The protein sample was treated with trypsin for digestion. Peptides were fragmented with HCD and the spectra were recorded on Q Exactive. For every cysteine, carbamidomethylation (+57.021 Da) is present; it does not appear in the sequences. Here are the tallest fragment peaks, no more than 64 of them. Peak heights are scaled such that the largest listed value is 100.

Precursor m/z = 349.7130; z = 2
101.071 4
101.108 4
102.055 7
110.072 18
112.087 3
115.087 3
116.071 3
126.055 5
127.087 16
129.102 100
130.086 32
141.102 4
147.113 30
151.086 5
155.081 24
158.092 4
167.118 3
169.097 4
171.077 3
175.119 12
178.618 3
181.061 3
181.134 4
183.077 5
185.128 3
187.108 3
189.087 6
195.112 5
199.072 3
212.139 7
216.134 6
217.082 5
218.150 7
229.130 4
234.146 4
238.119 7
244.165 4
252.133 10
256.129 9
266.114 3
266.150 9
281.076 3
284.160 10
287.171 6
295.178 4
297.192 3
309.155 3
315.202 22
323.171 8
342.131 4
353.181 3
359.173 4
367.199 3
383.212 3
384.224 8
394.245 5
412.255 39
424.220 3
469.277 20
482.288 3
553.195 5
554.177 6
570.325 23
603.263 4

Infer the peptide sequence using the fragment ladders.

Precursor at m/z 349.7130 and 2+, hence neutral mass 697.411 Da.

The y-ion series, read from the C-terminus, with a start of 19.018 (water plus a proton):
y1 147.113: +128.095 = K
y2 218.150: +71.037 = A
y3 315.202: +97.052 = P
y4 412.255: +97.053 = P
y5 469.277: +57.022 = G
y6 570.325: +101.048 = T
Whole peptide (MH+) minus the last y ion: 128.09 = K

b series, read from the N-terminus, starting from a proton (1.007):
b ion 287.171: +286.164 = a gap, not read here
b ion 384.224: +97.053 = P
Remaining mass between the last b ion and MH+ - H2O: 296.18 = a gap, not read here

The peptide matched here is KTGPPAK; its mass is calculated as 697.412 Da.

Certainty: very high
Annotated peaks: 147.113 (y1+); 218.150 (y2+); 315.202 (y3+); 412.255 (y4+); 469.277 (y5+); 570.325 (y6+); 287.171 (b3+); 384.224 (b4+); 129.102 (y1-H2O+); 130.086 (y1-NH3+); 297.192 (y3-H2O+); 394.245 (y4-H2O+); 212.139 (b2-H2O+); 367.199 (b4-NH3+); 101.108 (a1+); 238.119 (int. TGP-H2O); 252.133 (int. GPP); 256.129 (int. TGP); 266.150 (int. PPA); 323.171 (int. GPPA); 353.181 (int. TGPP)